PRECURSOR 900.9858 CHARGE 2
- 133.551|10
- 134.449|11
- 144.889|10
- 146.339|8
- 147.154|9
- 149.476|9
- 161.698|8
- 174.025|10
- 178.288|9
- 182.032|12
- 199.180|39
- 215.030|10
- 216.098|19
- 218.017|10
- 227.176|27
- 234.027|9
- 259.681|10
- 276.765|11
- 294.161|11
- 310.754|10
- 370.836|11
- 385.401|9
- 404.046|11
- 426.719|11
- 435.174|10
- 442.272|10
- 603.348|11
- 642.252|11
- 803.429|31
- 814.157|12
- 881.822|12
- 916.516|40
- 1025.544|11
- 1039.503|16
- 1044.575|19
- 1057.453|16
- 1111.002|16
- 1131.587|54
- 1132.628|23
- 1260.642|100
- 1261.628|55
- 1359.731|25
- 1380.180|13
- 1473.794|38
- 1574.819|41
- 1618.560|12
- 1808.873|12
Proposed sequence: LITNVESQLAEIRSDL [99%]
Molecular formula: C77H133N21O28 | Calculated mass: 1799.9629 Da | Precursor error: -3.2 ppm | Intensity explained: 47% | Cleavages seen: 8 of 15 | Neutral mass: 1799.957 Da | Stretches of unproven order: T3-N4, A10-E11, I12-L16
Identified fragments:
a2 199.180
internal TN 216.098
b2 227.176
b4 442.272
y5 603.348
y7 803.429
y8 916.516
y9 1044.575
y10 1131.587
y11 1260.642
y12 1359.731
y14 1574.819

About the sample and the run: In terms of species, the sample is from Homo sapiens. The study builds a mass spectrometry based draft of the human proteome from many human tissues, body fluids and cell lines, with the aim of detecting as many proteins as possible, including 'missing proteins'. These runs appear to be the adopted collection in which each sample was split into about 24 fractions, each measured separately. The data were collected using HCD fragmentation.